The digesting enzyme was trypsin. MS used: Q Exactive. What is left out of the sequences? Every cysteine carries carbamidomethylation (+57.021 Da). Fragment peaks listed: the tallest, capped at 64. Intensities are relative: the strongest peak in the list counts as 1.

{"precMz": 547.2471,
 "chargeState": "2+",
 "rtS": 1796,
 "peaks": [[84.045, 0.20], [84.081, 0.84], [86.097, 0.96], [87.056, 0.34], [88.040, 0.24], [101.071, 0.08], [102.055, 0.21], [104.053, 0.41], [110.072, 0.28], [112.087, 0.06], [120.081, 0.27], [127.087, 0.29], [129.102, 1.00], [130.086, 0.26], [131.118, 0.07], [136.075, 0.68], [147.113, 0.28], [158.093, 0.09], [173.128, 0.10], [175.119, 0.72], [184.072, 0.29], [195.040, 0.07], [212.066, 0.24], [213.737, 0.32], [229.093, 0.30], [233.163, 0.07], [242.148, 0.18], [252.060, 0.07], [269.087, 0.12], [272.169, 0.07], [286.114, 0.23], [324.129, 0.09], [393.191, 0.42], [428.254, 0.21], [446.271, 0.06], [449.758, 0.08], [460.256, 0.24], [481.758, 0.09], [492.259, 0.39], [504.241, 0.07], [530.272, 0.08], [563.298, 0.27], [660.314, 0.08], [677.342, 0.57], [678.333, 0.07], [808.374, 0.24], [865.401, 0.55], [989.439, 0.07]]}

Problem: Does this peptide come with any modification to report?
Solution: No, nothing to report.

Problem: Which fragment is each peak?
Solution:
m/z 87.056: a1
m/z 104.053: immonium M
m/z 112.087: immonium R-17
m/z 158.093: y1-17
m/z 175.119: y1
m/z 212.066: b2-17
m/z 229.093: b2
m/z 269.087: b3-17
m/z 286.114: b3
m/z 393.191: y3
m/z 492.259: y4
m/z 563.298: y5
m/z 660.314: y6-17
m/z 677.342: y6
m/z 808.374: y7
m/z 865.401: y8

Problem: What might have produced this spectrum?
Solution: {"NNGMNAVSMR": "99%"}

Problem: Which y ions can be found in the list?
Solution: y1, y3, y4, y5, y6, y7 and y8.

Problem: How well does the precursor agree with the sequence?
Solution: theoretical_mz=547.2475; error=-0.7 ppm.

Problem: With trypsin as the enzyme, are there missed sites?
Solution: Missed cleavages: none.

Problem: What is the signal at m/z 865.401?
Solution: The peak at m/z 865.401 is y8: the last 8 residues (GMNAVSMR), charge 1+.